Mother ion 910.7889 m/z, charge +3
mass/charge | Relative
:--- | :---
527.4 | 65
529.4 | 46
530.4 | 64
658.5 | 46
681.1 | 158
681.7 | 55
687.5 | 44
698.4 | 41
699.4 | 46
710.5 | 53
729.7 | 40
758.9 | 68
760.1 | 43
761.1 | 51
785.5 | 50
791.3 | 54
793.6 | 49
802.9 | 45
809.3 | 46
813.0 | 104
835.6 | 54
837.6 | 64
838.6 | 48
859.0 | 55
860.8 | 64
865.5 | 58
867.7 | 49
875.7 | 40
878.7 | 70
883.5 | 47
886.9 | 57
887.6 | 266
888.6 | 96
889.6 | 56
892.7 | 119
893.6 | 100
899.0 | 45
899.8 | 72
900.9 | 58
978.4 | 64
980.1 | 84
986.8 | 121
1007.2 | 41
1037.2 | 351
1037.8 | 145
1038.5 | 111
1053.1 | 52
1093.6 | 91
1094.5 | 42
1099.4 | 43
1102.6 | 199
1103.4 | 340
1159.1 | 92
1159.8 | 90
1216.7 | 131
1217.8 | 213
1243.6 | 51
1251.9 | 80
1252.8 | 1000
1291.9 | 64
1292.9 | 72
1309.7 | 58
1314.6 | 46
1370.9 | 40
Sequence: NIADLMTQAGVEELESEN[Deamidated]KIPATQK, 70%; or NIADLMTQAGVEELESENKIPATQ[Deamidated]K, 15%
The doubt is over which residue is modified.
From protein: Heat shock factor-binding protein 1 (HSBP1, O75506); Position in protein: 51-75; Neutral mass: 2729.345 Da
Explained peaks, assuming the first: 785.5 -> y7, 986.8 -> y18(2+), 1037.2 -> y19(2+), 1102.6 -> y20(2+), 1159.1 -> y21(2+), 1216.7 -> y22(2+), 658.5 -> b6, 887.6 -> b8, 1037.8 -> b19(2+), 1292.9 -> b24(2+), 888.6 -> b8 iso1

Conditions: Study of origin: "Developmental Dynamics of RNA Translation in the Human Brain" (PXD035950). Sample species: Homo sapiens. Experimental condition: material: neurons. Digested with trypsin. Instrument: LTQ Orbitrap Velos; fragmentation: CID. MS2 resolution: low (0.5 m/z tolerance).